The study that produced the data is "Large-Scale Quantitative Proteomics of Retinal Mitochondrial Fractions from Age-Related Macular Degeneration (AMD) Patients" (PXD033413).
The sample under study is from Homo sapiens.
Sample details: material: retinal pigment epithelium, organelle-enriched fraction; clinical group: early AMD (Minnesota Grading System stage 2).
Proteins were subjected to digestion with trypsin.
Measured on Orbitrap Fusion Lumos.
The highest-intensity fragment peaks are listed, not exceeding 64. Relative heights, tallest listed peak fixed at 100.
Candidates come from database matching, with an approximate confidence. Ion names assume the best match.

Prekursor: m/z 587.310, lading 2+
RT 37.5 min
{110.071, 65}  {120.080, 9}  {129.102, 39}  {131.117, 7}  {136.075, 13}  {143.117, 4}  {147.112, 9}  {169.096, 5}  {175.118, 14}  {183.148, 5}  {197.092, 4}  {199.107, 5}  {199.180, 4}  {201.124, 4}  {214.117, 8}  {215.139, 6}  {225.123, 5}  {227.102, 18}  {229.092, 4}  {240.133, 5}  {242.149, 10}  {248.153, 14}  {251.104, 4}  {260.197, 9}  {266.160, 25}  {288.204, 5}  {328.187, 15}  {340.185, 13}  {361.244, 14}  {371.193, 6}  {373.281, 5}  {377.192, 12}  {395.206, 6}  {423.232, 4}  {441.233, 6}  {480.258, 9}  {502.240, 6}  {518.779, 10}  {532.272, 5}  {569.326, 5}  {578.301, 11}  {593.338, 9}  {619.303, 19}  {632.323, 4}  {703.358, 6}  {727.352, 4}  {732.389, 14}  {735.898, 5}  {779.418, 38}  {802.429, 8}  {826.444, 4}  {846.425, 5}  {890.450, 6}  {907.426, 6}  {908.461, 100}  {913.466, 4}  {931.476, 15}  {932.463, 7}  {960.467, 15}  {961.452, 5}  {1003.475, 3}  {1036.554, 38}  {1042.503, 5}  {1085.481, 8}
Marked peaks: 110.071 is H immonium; 120.080 is F immonium; 175.118 is y1; 248.153 is b2-H2O; 266.160 is b2; 377.192 is b3-H2O; 395.206 is b3; 480.258 is y4; 518.779 is y8++; 578.301 is prec-H2O++; 593.338 is y5; 779.418 is y6; 890.450 is y7-H2O; 908.461 is y7; 1036.554 is y8
Matches:
1) HKEWLFASR, probability 0.99
Modifications: none | Elemental formula: C55H80N16O13 | Monoisotopic mass: 1172.6091 Da | Protein: Vacuolar protein sorting-associated protein 18 homolog (VPS18, Q9P253) | Precursor neutral mass: 1172.605 Da | Order taken from the database: F6-S8